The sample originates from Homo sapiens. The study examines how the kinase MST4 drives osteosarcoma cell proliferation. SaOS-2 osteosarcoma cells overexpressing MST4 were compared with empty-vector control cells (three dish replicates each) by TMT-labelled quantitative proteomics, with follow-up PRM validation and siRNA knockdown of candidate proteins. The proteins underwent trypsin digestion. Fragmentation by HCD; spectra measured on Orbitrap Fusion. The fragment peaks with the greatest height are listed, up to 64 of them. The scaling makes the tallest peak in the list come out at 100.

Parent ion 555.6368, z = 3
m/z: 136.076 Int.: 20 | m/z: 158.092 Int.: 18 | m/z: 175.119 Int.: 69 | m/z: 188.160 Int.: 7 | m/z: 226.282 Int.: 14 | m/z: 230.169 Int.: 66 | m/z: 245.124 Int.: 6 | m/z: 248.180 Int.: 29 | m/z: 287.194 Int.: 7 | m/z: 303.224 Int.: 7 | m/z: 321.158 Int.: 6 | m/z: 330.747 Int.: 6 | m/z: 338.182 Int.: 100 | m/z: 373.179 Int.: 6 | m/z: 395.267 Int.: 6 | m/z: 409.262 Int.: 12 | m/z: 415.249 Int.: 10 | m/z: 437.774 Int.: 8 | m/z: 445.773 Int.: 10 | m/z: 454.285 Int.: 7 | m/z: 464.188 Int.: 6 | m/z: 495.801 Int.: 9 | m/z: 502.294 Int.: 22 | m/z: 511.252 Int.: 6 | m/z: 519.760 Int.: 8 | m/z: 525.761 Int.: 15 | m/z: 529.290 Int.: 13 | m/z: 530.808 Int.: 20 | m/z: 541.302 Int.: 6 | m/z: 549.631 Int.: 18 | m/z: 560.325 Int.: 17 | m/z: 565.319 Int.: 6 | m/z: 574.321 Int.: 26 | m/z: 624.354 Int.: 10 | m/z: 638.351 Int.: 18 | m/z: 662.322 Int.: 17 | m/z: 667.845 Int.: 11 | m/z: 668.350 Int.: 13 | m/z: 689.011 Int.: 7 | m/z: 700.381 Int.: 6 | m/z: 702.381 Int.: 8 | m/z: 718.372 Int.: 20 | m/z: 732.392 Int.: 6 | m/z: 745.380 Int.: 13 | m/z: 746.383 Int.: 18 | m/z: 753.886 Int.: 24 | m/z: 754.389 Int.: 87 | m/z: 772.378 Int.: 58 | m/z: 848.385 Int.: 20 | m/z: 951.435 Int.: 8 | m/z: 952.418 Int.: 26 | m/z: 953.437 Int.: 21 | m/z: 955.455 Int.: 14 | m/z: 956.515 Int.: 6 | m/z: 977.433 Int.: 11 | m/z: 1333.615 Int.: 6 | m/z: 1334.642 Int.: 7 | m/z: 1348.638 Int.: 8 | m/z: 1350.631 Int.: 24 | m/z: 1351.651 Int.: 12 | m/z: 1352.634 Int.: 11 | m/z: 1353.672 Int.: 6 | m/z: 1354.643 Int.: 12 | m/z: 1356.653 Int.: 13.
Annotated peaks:
y1 175.119
y6 662.322
y8 848.385
y9 977.433
y10²⁺ 667.845
b3²⁺ 409.262
b4²⁺ 437.774
b5²⁺ 502.294
b6²⁺ 530.808
b7²⁺ 574.321
b8²⁺ 638.351
b9²⁺ 702.381
y1-NH3 158.092
y2-NH3 245.124
y3-NH3 373.179
b7-H2O²⁺ 565.319
a1 303.224
parent-H2O³⁺ 549.631
whole tag 230.169
y10²⁺+i 668.350
Rank 1: [+229.1629]-TK[+229.1629]EGEGSQQSR [near certain, 99%]
Elemental formula: C62[13C]8H119N19[15N]2O25; Calculated mass: 1663.8895 Da; Precursor error: -0.6 ppm; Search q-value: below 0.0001; Protein match: Neurabin-1 (PPP1R9A, Q9ULJ8); Neutral mass: 1663.889 Da; Residues whose order the peaks leave open: none